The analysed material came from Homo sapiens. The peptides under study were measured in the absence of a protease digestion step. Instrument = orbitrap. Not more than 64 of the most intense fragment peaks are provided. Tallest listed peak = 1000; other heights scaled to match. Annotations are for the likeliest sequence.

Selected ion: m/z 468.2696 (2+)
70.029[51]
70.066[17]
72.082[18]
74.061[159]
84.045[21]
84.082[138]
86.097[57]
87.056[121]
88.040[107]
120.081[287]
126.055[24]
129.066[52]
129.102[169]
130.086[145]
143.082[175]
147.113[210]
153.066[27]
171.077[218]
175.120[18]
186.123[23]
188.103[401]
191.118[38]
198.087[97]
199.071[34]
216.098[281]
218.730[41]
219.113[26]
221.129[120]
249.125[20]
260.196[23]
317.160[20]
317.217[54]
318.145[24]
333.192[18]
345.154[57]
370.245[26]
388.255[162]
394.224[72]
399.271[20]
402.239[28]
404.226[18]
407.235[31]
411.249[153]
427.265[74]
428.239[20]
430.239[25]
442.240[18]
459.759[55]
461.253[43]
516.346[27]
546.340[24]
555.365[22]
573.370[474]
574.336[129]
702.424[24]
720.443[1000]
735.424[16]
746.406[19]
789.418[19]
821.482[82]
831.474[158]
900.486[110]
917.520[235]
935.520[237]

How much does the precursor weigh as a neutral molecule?
The calculation (m/z − 1.00728) × 2 returns 934.525 Da.

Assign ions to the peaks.
y1: 147.113
y2: 260.196
y3: 317.217
y4: 388.255
y5: 516.346
y6: 573.370
y7: 720.443
y8: 821.482
y8(2+): 411.249
b2: 216.098
b8: 789.418
y1-H2O: 129.102
y1-NH3: 130.086
y4-H2O: 370.245
y8-H2O(2+): 402.239
b2-H2O: 198.087
b2-NH3: 199.071
b3-H2O: 345.154
a1: 87.056
a2: 188.103
prec-NH3(2+): 459.759
AG internal: 129.066
GK internal: 186.123
FGK internal: 333.192
FGKA internal: 404.226
imm. T: 74.061
imm. K-NH3: 84.082
imm. L/I: 86.097
imm. F: 120.081

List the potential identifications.
NTFGKAGIK
Assignment confidence: 0.99

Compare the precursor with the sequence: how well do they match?
m/z calculated: 468.2691. Resulting error: +1.1 ppm.

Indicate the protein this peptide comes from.
FMR1-interacting protein NUFIP2 (NUFIP2, Q7Z417), residues 142 to 150.

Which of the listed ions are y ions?
y1, y2, y3, y4, y5, y6, y7 and y8.

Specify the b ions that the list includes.
b2 and b8.